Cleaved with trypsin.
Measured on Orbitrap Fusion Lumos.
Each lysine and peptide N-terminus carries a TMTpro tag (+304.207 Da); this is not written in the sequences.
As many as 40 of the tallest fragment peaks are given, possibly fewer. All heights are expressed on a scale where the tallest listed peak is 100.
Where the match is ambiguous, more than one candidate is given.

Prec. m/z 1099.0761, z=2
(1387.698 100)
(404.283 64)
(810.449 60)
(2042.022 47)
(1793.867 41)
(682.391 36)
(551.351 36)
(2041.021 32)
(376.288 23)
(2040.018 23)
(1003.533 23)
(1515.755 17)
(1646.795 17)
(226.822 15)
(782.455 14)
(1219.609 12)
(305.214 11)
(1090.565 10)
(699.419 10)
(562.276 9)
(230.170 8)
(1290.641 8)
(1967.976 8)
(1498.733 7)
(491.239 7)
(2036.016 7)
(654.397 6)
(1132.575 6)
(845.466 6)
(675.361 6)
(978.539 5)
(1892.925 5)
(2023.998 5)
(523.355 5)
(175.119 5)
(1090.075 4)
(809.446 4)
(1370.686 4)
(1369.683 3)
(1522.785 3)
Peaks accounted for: 1387.698 [y15+] | 404.283 [b1+] | 810.449 [b4+] | 1793.867 [y18+] | 682.391 [b3+] | 551.351 [b2+] | 376.288 [a1+] | 1003.533 [y11+] | 1515.755 [y16+] | 1646.795 [y17+] | 782.455 [a4+] | 1219.609 [y13+] | 305.214 [intact tag] | 1090.565 [prec-NH3++] | 562.276 [y6+] | 1290.641 [y14+] | 1498.733 [y16-NH3+] | 491.239 [y5+] | 654.397 [a3+] | 1132.575 [y12+] | 845.466 [y9+] | 675.361 [y7+] | 978.539 [b6+] | 523.355 [a2+] | 175.119 [y1+] | 1090.075 [prec-H2O++] | 1370.686 [y15-H2O+ isotope] | 1369.683 [y15-H2O+] | 1522.785 [b12+]
Likeliest peptide: VFMQPASEGTGIIAGGAMR, probability 0.99
PTMs: only the fixed ones | Monoisotopic mass: 2196.1356 Da | Mass error: +0.9 ppm | Share of listed intensity explained: 77% | Bonds covered: 13 of 18 | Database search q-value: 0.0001 | Precursor neutral mass: 2196.138 Da